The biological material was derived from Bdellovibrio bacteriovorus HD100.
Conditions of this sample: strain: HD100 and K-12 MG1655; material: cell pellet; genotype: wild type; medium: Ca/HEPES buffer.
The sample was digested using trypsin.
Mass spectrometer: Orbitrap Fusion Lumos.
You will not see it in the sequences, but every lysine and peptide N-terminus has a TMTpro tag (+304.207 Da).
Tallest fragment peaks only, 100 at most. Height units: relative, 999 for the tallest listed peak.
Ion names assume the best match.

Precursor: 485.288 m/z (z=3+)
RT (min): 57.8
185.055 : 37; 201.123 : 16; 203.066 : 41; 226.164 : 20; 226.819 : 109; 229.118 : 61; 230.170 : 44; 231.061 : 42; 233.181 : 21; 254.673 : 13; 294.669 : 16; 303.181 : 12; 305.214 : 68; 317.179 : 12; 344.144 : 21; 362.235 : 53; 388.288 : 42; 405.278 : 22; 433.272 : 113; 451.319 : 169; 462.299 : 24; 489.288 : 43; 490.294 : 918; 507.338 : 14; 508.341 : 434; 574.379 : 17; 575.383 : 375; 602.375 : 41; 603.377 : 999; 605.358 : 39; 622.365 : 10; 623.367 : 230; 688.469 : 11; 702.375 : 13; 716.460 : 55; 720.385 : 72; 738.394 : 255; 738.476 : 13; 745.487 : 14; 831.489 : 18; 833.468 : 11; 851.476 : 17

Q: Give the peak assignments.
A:
y1 +K: 451.319
y1^2: 226.164
y2 +G: 508.341
y2^2: 254.673
y3 +D: 623.367
y4 +D: 738.394
y5 +L: 851.476
b1 +G: 362.235
b2 +A: 433.272
b3 +G: 490.294
b4 +L: 603.377
b5 +L: 716.460
b6 +D: 831.489
y3-18: 605.358
y3-18^2: 303.181
y4-18: 720.385
y5-18: 833.468
a2: 405.278
a3: 462.299
a4: 575.383
a5: 688.469
LD-28 internal: 201.123
DD-28 internal: 203.066
LD internal: 229.118
DD internal: 231.061
LDD internal: 344.144
cleaved tag: 305.214

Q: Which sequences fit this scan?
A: GAGLLDDGK [secure]